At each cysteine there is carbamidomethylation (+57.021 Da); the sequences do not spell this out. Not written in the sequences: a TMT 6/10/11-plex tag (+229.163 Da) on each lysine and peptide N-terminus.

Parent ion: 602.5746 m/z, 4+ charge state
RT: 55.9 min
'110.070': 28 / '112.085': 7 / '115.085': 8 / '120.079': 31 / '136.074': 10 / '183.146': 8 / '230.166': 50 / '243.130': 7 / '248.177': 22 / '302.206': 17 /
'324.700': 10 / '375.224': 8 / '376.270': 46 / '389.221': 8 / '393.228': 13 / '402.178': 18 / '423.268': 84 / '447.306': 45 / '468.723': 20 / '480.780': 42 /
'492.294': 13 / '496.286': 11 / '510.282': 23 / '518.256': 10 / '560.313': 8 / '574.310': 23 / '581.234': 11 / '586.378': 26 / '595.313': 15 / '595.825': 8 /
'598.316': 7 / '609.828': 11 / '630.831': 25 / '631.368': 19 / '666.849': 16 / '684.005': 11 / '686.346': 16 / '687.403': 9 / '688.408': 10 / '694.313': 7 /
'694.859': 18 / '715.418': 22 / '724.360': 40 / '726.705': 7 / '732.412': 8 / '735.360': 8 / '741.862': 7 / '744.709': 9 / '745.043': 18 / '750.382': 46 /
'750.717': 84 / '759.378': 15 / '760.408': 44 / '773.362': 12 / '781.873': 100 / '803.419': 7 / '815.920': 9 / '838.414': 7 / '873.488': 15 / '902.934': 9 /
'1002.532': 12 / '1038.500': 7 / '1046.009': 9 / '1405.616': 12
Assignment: YVRELEQANDDLERAK
Conf.: confident, 99%
Runners-up: none found
PTMs: only the fixed ones; Formula: C98[13C]8H173N27[15N]2O34; Calculated monoisotopic mass: 2406.2909 Da; Error: -9.0 ppm; Backbone bonds with an ion: 15 of 15; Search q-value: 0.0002; From protein: Nuclear distribution protein nudE-like 1 (Ndel1, Q9ERR1); Taxon: Mus musculus
Fragment assignments: 376.270 = y1; 447.306 = y2; 302.206 = y3++; 423.268 = y5++; 480.780 = y6++; 595.313 = y8++; 630.831 = y9++; 694.859 = y10++; 759.378 = y11++; 815.920 = y12++; 393.228 = b1; 492.294 = b2; 324.700 = b3++; 389.221 = b4++; 510.282 = b6++; 574.310 = b7++; 609.828 = b8++; 666.849 = b9++; 724.360 = b10++; 781.873 = b11++; 838.414 = b12++; 902.934 = b13++; 586.378 = y3-NH3; 715.418 = y4-NH3; 686.346 = y10-NH3++; 750.382 = y11-H2O++; 631.368 = b3-NH3; 760.408 = b4-NH3; 873.488 = b5-NH3; 1002.532 = b6-NH3; 773.362 = b11-NH3++; 598.316 = precursor-NH3++++; 243.130 = internal-EL; 112.085 = immonium R-NH3; 136.074 = immonium Y; 230.166 = intact tag

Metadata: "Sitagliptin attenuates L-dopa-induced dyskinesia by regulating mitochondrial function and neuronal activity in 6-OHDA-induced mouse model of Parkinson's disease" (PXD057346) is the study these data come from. The sample is from Mus musculus. Protease used: trypsin. The instrument in this experiment was Orbitrap Exploris 240; ions were fragmented by HCD.